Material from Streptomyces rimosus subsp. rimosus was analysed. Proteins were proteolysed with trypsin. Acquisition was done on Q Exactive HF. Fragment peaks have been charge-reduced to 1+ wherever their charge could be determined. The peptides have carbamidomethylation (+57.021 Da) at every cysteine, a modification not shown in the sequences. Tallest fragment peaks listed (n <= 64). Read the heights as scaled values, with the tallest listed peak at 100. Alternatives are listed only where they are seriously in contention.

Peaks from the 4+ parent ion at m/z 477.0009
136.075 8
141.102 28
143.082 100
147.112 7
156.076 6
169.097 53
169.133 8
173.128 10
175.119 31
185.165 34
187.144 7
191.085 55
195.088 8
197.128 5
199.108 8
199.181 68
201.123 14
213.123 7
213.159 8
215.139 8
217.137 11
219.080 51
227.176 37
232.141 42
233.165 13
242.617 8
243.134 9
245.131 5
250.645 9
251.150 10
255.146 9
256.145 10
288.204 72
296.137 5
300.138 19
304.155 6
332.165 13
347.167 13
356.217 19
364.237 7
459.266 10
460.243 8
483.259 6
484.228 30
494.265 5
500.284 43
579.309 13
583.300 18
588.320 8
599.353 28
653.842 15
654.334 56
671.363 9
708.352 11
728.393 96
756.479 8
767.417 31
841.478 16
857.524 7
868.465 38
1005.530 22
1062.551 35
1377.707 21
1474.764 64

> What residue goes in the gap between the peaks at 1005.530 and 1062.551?
The interval measures 57.021 and matches glycine (G), residue mass 57.021.

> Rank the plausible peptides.
SMIVPAMLGHTIAVHDGR - confident, 99%

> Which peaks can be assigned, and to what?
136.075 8 ?
141.102 28 ?
143.082 100 ?
147.112 7 ?
156.076 6 ?
169.097 53 ?
169.133 8 ?
173.128 10 ?
175.119 31 y1
185.165 34 ?
187.144 7 ?
191.085 55 a2
195.088 8 ?
197.128 5 ?
199.108 8 ?
199.181 68 ?
201.123 14 ?
213.123 7 ?
213.159 8 ?
215.139 8 ?
217.137 11 ?
219.080 51 b2
227.176 37 ?
232.141 42 y2
233.165 13 ?
242.617 8 y4 2+
243.134 9 ?
245.131 5 ?
250.645 9 ?
251.150 10 ?
255.146 9 ?
256.145 10 ?
288.204 72 ?
296.137 5 internal GHT
300.138 19 internal PAM
304.155 6 ?
332.165 13 b3
347.167 13 y3
356.217 19 ?
364.237 7 ?
459.266 10 ?
460.243 8 ?
483.259 6 ?
484.228 30 y4
494.265 5 y9-H2O 2+
500.284 43 ?
579.309 13 y11-H2O 2+
583.300 18 y5
588.320 8 y11 2+
599.353 28 ?
653.842 15 y12 2+
654.334 56 y6
671.363 9 ?
708.352 11 ?
728.393 96 ?
756.479 8 ?
767.417 31 y7
841.478 16 ?
857.524 7 ?
868.465 38 y8
1005.530 22 y9
1062.551 35 y10
1377.707 21 y13
1474.764 64 y14

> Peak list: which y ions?
y1, y2, y3, y4, y5, y6, y7, y8, y9, y10, y11, y12, y13 and y14.

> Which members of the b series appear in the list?
b2 and b3.

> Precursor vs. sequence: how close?
The calculated m/z equals 477.0013; accordingly, the error equals -0.8 ppm.